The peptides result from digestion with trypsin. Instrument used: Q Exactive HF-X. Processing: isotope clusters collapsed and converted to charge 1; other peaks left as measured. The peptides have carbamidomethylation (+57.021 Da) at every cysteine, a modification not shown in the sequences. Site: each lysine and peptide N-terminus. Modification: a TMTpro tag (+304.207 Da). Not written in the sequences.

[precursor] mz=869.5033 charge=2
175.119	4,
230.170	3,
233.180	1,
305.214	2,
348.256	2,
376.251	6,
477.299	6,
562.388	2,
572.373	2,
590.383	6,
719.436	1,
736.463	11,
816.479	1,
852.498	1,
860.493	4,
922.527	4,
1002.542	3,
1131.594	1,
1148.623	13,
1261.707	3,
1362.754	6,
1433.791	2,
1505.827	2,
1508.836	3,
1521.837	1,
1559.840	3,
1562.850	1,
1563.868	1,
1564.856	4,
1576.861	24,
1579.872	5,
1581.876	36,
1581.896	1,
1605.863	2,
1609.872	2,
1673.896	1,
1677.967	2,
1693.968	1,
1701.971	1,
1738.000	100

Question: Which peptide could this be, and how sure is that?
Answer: ATLPEADKER (0.99)

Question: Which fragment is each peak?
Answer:
175.12	y1
305.21	whole tag
348.26	a1
376.25	b1
477.30	b2
562.39	a3
572.37	b3-H2O
590.38	b3
719.44	y3-NH3
736.46	y3
816.48	b5
860.49	precursor-H2O++
922.53	y5
1002.54	b7
1131.59	y7-NH3
1148.62	y7
1261.71	y8
1362.75	y9
1738.00	precursor

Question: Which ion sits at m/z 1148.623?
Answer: The ion y7 gives the peak at m/z 1148.623; it corresponds to the last 7 residues (PEADKER), charge 1+.

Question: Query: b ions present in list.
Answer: b1, b2, b3, b5 and b7.

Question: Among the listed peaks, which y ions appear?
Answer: y1, y3, y5, y7, y8 and y9.